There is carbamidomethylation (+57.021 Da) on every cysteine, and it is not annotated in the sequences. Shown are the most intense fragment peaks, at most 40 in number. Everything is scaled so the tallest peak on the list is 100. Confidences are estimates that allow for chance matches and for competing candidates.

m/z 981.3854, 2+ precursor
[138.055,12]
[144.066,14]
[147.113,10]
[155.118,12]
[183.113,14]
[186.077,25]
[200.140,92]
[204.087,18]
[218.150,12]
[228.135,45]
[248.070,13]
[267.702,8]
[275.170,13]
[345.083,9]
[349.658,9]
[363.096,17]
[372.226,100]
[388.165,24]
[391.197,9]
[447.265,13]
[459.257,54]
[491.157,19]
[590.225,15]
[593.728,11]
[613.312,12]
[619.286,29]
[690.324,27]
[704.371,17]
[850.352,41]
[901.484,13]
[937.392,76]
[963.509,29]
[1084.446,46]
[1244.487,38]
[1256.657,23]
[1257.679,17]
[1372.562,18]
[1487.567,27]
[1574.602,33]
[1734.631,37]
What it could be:
#1 NICSDQCFSCACSPGAK (confidence 0.99)
Formula: C76H120N24O29S4 | Order taken from the database: N1-I2
Ion assignments: 147.113 y1+, 200.140 a2+, 218.150 y2+, 228.135 b2+, 248.070 int. CS, 275.170 y3+, 363.096 int. CSD, 372.226 y4+, 388.165 b3+, 459.257 y5+, 491.157 int. CSDQ, 590.225 b5+, 619.286 y6+, 690.324 y7+, 850.352 y8+, 937.392 y9+, 1084.446 y10+, 1244.487 y11+, 1372.562 y12+, 1487.567 y13+, 1574.602 y14+, 1734.631 y15+

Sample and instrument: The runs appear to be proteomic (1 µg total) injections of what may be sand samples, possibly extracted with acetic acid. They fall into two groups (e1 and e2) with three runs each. The proteins underwent trypsin digestion. Fragmentation | HCD.